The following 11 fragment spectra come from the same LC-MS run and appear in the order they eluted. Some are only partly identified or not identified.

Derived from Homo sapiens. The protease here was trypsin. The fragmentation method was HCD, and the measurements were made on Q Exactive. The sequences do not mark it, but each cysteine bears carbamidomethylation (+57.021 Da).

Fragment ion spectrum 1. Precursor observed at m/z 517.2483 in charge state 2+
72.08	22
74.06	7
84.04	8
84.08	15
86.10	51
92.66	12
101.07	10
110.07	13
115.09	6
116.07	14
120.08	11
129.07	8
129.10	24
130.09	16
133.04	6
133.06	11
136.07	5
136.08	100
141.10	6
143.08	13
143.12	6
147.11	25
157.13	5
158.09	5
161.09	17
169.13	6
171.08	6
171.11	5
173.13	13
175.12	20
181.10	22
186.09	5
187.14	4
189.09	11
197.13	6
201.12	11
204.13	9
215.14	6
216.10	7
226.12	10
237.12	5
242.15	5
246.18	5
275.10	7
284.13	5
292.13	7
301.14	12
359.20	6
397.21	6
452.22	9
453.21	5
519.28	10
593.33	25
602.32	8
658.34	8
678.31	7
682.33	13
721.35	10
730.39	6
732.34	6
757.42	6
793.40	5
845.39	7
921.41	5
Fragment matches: 147.11 y(1) +K, 246.18 y(2) +V, 519.28 y(5) +ADS, 682.33 y(6) +Y, 189.09 b(2) +ST, 129.10 y(1)-H2O, 130.09 y(1)-NH3, 171.08 b(2)-H2O, 161.09 a(2), 72.08 imm. V, 74.06 imm. T, 84.08 imm. K-NH3, 136.08 imm. Y
Proposed peptides:
- STYYADSVK, 80%
- something unlisted, 20%

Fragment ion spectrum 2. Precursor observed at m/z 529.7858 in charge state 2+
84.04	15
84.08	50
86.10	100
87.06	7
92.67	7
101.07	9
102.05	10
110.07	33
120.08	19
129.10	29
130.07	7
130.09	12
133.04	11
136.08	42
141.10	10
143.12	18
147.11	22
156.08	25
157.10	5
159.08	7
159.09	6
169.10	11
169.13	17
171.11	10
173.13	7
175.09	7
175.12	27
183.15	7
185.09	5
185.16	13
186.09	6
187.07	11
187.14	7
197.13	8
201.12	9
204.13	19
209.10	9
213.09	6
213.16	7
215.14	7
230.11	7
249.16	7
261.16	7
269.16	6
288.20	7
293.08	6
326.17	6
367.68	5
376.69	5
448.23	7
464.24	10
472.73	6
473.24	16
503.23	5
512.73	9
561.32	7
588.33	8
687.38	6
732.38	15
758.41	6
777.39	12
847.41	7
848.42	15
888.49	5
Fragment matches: 147.11 y(1) +K, 204.13 y(2) +G, 777.39 y(7), 848.42 y(8) +A, 473.24 y(9)²⁺ +P, 129.10 y(1)-H2O, 130.09 y(1)-NH3, 464.24 y(9)-H2O²⁺, 183.15 a(2), 84.04 imm. Q-NH3, 84.08 imm. K-NH3, 86.10 imm. L/I, 101.07 imm. Q, 133.04 imm. C(cam)
Proposed peptides:
- LPATQCLAGK, 99%
PTMs: only the fixed ones; Theoretical neutral mass: 1057.5590 Da; Cleavages seen: 5 of 9

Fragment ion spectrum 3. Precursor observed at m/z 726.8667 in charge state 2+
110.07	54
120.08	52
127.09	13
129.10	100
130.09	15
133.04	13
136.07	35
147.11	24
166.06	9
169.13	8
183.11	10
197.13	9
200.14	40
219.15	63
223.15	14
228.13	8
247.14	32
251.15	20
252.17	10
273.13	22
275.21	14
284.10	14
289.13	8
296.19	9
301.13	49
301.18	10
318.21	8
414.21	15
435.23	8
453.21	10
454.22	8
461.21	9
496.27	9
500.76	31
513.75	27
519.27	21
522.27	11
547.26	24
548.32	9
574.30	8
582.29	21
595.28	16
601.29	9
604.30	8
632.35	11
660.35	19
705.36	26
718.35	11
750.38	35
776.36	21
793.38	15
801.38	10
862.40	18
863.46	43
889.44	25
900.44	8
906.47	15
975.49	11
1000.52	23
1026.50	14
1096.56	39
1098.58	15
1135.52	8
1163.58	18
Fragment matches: 147.11 y(1) +K, 318.21 y(2) +K(carb), 793.38 y(6), 906.47 y(7) +L, 522.27 y(8)²⁺ +H, 247.14 b(2) +FV, 547.26 b(4) +YH, 660.35 b(5) +L, 862.40 b(7) +SD, 975.49 b(8) +L, 1135.52 b(9) +C, 129.10 y(1)-H2O, 130.09 y(1)-NH3, 301.18 y(2)-NH3, 461.21 y(3)-NH3, 574.30 y(4)-NH3, 776.36 y(6)-NH3, 889.44 y(7)-NH3, 1026.50 y(8)-NH3, 513.75 y(8)-NH3²⁺, 595.28 y(9)-NH3²⁺, 219.15 a(2), 519.27 a(4), 632.35 a(5), 718.35 precursor-NH3²⁺, 223.15 int. HL-CO, 251.15 int. HL, 273.13 int. YH-CO, 301.13 int. YH, 414.21 int. YHL, 453.21 int. HLSD, 110.07 imm. H, 120.08 imm. F, 133.04 imm. C(cam), 136.07 imm. Y
Proposed peptides:
- FVYHLSDLCK(carb)K, 70%
- (carb)-FVYHLSDLCKK, 15%
- something unlisted, 15%

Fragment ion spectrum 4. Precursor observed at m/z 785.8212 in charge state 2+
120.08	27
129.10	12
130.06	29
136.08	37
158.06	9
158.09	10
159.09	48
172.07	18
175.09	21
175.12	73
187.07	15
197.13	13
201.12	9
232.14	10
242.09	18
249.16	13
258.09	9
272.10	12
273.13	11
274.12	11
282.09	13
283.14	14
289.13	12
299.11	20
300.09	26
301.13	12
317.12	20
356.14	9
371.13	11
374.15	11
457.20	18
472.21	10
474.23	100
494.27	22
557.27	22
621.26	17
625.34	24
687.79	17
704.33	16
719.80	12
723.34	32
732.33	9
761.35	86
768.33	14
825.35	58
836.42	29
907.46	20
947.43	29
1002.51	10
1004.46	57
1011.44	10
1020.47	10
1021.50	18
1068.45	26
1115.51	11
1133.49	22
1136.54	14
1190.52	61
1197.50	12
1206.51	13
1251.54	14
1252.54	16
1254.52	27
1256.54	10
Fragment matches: 175.12 y(1) +R, 474.23 y(4) +PSD, 621.26 y(5) +M(ox), 768.33 y(6) +F, 825.35 y(7) +G, 1011.44 y(8) +W, 1068.45 y(9) +G, 1197.50 y(10) +E, 1254.52 y(11) +G, 317.12 b(2) +NW(ox), 374.15 b(3) +G, 158.09 y(1)-NH3, 457.20 y(4)-NH3, 557.27 y(5)-CH4SO, 704.33 y(6)-CH4SO, 761.35 y(7)-CH4SO, 947.43 y(8)-CH4SO, 1004.46 y(9)-CH4SO, 1190.52 y(11)-CH4SO, 719.80 y(12)-H2O²⁺, 299.11 b(2)-H2O, 300.09 b(2)-NH3, 356.14 b(3)-H2O, 289.13 a(2), 301.13 int. GWG, 120.08 imm. F, 159.09 imm. W
Proposed peptides:
- NW(ox)GEGWGFM(ox)PSDR, 75%
- something unlisted, 25%

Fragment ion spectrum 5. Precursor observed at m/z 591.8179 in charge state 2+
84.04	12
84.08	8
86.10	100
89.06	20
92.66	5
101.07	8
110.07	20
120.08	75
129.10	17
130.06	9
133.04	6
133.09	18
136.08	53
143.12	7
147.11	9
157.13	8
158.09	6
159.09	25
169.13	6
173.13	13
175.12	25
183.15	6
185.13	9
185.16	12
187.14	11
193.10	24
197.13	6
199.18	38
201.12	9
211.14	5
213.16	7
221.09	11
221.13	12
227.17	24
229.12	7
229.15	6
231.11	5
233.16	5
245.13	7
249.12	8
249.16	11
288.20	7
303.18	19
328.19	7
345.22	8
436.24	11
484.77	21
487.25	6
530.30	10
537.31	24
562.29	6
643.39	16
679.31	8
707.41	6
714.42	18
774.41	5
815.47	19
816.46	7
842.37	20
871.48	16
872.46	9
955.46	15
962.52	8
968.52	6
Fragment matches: 175.12 y(1) +R, 288.20 y(2) +L, 530.30 y(4) +QN, 643.39 y(5) +I, 714.42 y(6) +A, 815.47 y(7) +T, 221.09 b(2) +GY, 158.09 y(1)-NH3, 193.10 a(2), 84.04 imm. Q-NH3, 86.10 imm. L/I, 101.07 imm. Q, 120.08 imm. F, 136.08 imm. Y
Proposed peptides:
- GYFTAIQNLR, 95%
PTMs: none; Theoretical neutral mass: 1181.6193 Da; Cleavages seen: 7 of 9

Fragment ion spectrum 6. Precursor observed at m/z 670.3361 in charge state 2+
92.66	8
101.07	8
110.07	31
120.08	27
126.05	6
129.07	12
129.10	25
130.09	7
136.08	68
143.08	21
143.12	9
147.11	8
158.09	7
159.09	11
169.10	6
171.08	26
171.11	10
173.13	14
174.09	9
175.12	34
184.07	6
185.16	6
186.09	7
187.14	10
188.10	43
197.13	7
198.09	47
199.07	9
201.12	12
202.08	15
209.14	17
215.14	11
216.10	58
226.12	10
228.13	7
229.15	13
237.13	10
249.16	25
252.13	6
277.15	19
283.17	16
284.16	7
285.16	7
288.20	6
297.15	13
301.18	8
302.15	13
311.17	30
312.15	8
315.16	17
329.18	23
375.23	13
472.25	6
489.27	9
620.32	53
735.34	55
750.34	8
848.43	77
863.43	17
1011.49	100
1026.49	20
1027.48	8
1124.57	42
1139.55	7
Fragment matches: 175.12 y(1) +R, 288.20 y(2) +L, 735.34 y(6), 848.43 y(7) +L, 1011.49 y(8) +Y, 1124.57 y(9) +L, 216.10 b(2) +NT, 329.18 b(3) +L, 158.09 y(1)-NH3, 198.09 b(2)-H2O, 199.07 b(2)-NH3, 311.17 b(3)-H2O, 312.15 b(3)-NH3, 188.10 a(2), 301.18 a(3), 187.14 int. TL-CO, 197.13 int. TL-H2O, 215.14 int. TL, 249.16 int. LY-CO, 277.15 int. LY, 101.07 imm. Q, 136.08 imm. Y
Proposed peptides:
- NTLYLQM(ox)GS(fo)LR, 70%
- something unlisted, 30%

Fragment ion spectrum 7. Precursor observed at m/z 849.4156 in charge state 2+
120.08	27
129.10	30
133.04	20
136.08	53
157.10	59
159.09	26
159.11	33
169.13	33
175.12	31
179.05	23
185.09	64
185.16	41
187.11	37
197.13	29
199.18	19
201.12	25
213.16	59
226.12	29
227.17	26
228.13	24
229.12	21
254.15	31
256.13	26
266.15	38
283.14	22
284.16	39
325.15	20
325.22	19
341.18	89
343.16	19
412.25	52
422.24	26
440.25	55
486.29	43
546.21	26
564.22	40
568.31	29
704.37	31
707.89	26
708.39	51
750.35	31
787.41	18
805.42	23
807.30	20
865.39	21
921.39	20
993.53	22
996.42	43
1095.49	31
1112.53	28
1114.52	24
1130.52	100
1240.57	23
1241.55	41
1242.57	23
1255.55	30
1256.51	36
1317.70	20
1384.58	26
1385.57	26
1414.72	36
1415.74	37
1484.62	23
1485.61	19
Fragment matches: 179.05 y(1) +C, 564.22 y(4) +HTF, 807.30 y(6) +NE, 1130.52 y(9) +PIL, 185.09 b(2) +SP, 284.16 b(3) +V, 341.18 b(4) +G, 440.25 b(5) +V, 568.31 b(6) +Q, 546.21 y(4)-H2O, 1112.53 y(9)-H2O, 1240.57 y(10)-H2O, 1241.55 y(10)-NH3, 266.15 b(3)-H2O, 422.24 b(5)-H2O, 157.10 a(2), 412.25 a(5), 254.15 int. PVG, 704.37 int. PILNEH, 120.08 imm. F, 133.04 imm. C(cam)
Proposed peptides:
- SPVGVQPILNEHTFC, 99%
PTMs: only the fixed ones; Theoretical neutral mass: 1696.8243 Da; Cleavages seen: 8 of 14

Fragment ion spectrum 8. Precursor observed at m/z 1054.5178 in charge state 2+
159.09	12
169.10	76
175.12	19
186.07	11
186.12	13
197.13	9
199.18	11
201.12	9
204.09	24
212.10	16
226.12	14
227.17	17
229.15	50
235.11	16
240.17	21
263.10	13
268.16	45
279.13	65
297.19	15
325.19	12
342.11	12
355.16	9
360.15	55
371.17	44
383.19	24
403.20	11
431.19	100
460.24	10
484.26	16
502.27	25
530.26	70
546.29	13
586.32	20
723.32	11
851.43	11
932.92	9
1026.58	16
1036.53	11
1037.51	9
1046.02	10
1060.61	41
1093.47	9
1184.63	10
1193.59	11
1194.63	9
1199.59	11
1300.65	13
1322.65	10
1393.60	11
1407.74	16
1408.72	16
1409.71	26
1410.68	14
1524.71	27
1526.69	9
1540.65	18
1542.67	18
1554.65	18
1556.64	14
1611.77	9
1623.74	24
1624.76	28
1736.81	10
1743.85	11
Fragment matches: 175.12 y(1) +R, 851.43 y(7), 1193.59 y(10) +GWV, 1322.65 y(11) +E, 1524.71 y(13) +DS, 1623.74 y(14) +V, 371.17 b(3) +CPL, 484.26 b(4) +L, 159.09 imm. W, 1624.76 y(14) isotope
Proposed peptides:
- CPLLVDSEGWVKAQYEGR as its M+1 isotope, 75%
- something unlisted, 25%

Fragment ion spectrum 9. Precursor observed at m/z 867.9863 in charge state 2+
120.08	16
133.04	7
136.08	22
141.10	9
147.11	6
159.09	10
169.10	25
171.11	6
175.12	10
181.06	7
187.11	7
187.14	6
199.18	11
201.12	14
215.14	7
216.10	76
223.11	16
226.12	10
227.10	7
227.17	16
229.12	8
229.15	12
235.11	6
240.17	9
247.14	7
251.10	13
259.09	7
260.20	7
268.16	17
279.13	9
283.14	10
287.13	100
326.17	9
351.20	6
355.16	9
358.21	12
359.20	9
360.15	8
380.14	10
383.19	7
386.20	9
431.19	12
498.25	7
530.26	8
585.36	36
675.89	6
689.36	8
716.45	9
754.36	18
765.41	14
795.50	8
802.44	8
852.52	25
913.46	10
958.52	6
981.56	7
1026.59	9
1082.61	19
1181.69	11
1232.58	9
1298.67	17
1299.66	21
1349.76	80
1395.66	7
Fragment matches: 147.11 y(1) +K, 260.20 y(2) +L, 585.36 y(5) +PEV, 795.50 y(7) +PI, 852.52 y(8) +G, 981.56 y(9) +E, 1082.61 y(10) +T, 1181.69 y(11) +V, 1349.76 y(13) +PA, 216.10 b(2) +SQ, 287.13 b(3) +A, 386.20 b(4) +V, 358.21 a(4), 141.10 int. PA-CO, 169.10 int. PA, 171.11 int. AV, 201.12 int. VT, 227.10 int. PE, 229.12 int. EV, 268.16 int. AVP, 326.17 int. PEV, 498.25 int. PAVTE
Proposed peptides:
- SQAVPAVTEGPIPEVLK, 99%
PTMs: none; Theoretical neutral mass: 1733.9564 Da; Cleavages seen: 11 of 16

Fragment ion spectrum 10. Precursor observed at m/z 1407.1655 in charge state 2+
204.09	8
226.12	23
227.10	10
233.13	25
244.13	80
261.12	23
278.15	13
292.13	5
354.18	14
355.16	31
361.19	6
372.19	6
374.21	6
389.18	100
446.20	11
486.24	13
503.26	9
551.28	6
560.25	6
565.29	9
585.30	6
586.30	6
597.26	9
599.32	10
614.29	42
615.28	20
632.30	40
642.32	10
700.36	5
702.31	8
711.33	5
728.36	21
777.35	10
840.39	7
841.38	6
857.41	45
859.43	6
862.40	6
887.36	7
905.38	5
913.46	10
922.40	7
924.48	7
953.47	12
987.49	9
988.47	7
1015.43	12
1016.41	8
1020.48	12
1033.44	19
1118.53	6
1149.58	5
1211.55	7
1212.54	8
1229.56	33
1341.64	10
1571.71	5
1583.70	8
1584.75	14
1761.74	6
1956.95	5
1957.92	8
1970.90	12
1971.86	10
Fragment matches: 244.13 y(2) +PQ, 372.19 y(3) +Q, 632.30 y(5) +PY, 857.41 y(7) +PQ, 1020.48 y(8) +Y, 905.38 b(8), 1033.44 b(9) +Q, 1229.56 b(11) +PV, 1583.70 b(14) +PEQ, 226.12 y(2)-H2O, 227.10 y(2)-NH3, 354.18 y(3)-H2O, 355.16 y(3)-NH3, 840.39 y(7)-NH3, 1341.64 y(11)-NH3, 887.36 b(8)-H2O, 1015.43 b(9)-H2O, 1016.41 b(9)-NH3, 1211.55 b(11)-H2O, 233.13 int. PY-CO, 261.12 int. PY, 292.13 int. YQ, 374.21 int. PLY, 389.18 int. PYQ, 446.20 int. GPYQ, 486.24 int. PYQP, 551.28 int. PVPEQ, 565.29 int. PEQPL, 585.30 int. PYQPV, 599.32 int. PLYPQ, 614.29 int. PQPYQ, 728.36 int. PEQPLY, 1212.54 b(11)-H2O isotope
Proposed peptides:
- FGYGYGPYQPVPEQPLYPQPYQPQ, 90%
PTMs: none; Theoretical neutral mass: 2812.3173 Da; Cleavages seen: 9 of 23

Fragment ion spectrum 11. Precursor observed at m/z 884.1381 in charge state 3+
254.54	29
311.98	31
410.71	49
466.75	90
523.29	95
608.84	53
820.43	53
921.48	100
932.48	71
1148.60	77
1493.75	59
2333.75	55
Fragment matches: 820.43 y(7), 921.48 y(8) +T, 1148.60 y(10) +NL, 932.48 b(8), 466.75 b(8)²⁺, 523.29 b(9)²⁺ +L
Proposed peptides:
- HRPALEDLLLGSEANLTCTLTGLR, 60%
- something unlisted, 40%